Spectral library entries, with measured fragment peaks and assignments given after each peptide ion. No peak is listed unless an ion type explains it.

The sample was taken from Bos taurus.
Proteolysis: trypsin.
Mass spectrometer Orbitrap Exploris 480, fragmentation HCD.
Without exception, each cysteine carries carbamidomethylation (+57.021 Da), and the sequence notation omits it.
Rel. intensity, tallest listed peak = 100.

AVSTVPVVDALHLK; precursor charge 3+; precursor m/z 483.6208
110.071,15 <imm H>
129.102,12 <y1-H2O>
130.086,6 <y1-NH3>
143.118,100 <a2>
147.113,10 <y1>
157.134,2 <int. AL-CO>
159.113,2 <int. VS-CO>
161.092,4 <int. ST-CO>
169.133,29 <int. VP-CO>
171.076,9 <int. ST-H2O>
171.113,27 <b2>
173.128,8 <int. TV-CO>
183.113,2 <int. TV-H2O>
185.128,2 <int. AL>
187.108,3 <int. VS>
189.087,9 <int. ST>
197.128,20 <int. VP>
201.123,10 <int. TV>
240.135,2 <b3-H2O>
251.151,7 <int. LH>
258.145,3 <b3>
260.197,6 <y2>
296.197,3 <int. VPV>
300.155,2 <int. DAL>
322.187,3 <int. ALH>
341.181,4 <b4-H2O>
397.255,12 <y3>
411.224,3 <int. PVVD>
437.214,5 <int. DALH>
440.249,5 <b5-H2O>
496.301,27 <y9++>
510.340,5 <y4>
581.377,9 <y5>
595.347,3 <int. PVVDAL>
696.406,18 <y6>
795.473,28 <y7>
894.541,10 <y8>
991.593,33 <y9>
Certainty: almost certain